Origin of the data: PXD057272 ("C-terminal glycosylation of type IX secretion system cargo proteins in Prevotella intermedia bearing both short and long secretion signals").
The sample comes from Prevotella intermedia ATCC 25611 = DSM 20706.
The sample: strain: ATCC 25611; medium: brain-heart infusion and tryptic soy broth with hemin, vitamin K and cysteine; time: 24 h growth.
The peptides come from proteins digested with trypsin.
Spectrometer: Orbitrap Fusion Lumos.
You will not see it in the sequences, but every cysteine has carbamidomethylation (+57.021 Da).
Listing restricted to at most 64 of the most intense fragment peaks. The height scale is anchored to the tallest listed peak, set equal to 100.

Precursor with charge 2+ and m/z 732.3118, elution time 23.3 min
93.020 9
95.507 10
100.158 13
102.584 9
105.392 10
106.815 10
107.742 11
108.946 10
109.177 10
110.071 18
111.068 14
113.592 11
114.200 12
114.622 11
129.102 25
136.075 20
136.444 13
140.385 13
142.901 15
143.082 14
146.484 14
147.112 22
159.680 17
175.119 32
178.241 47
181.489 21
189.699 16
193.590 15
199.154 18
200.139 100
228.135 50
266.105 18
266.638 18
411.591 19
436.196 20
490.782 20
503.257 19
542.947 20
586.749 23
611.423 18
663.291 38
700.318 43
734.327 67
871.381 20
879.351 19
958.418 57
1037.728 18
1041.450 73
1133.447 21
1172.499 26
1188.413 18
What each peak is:
- imm H, 110.071
- y1, 175.119
- a2, 200.139
- b2, 228.135
- y8++, 436.196
- y5, 503.257
- y6, 663.291
- prec-CH4SO++, 700.318
- y7, 734.327
- y8, 871.381
- y9, 958.418
- y10-CH4SO, 1041.450
- y11-CH4SO, 1172.499
Candidate peptides: {"NLMM(ox)SHACGVGDR": "80%", "NLM(ox)MSHACGVGDR": "20%"}
Localization is not certain.
Measured neutral mass: 1462.609 Da